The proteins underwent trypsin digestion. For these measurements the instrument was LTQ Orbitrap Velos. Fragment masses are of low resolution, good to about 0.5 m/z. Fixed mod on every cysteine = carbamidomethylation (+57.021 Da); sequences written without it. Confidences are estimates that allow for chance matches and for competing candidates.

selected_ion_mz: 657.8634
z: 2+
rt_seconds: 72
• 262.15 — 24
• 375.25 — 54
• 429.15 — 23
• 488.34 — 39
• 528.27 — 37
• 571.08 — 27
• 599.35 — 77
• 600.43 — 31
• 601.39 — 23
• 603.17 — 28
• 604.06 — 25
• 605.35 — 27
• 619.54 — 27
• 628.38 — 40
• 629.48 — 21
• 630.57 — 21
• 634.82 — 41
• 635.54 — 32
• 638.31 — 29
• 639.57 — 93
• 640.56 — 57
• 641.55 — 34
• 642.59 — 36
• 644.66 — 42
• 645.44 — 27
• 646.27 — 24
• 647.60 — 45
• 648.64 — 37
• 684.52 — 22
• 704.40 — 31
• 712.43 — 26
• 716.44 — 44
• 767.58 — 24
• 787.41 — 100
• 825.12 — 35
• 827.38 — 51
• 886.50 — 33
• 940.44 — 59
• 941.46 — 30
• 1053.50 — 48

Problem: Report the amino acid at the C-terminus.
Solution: R, that is, arginine.

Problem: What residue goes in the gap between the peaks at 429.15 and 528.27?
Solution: That is a gap of 99.12, so it matches valine (V) (residue mass 99.07).

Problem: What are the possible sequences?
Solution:
1) VAEEVADLLLSR 99%

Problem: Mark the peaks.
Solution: y2 = 262.15, y3 = 375.25, b4 = 429.15, y4 = 488.34, b5 = 528.27, b6 = 599.35, b6 isotope = 600.43, y5 = 601.39, y6 = 716.44, y7 = 787.41, b8 = 827.38, y8 = 886.50, b9 = 940.44, b9 isotope = 941.46, b10 = 1053.50

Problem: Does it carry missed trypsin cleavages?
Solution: No, none.

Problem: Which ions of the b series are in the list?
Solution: b4, b5, b6, b8, b9 and b10.

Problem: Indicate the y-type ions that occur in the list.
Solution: y2, y3, y4, y5, y6, y7 and y8.

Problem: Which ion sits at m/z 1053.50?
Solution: m/z 1053.50: b10, the first 10 residues (VAEEVADLLL), charge 1+.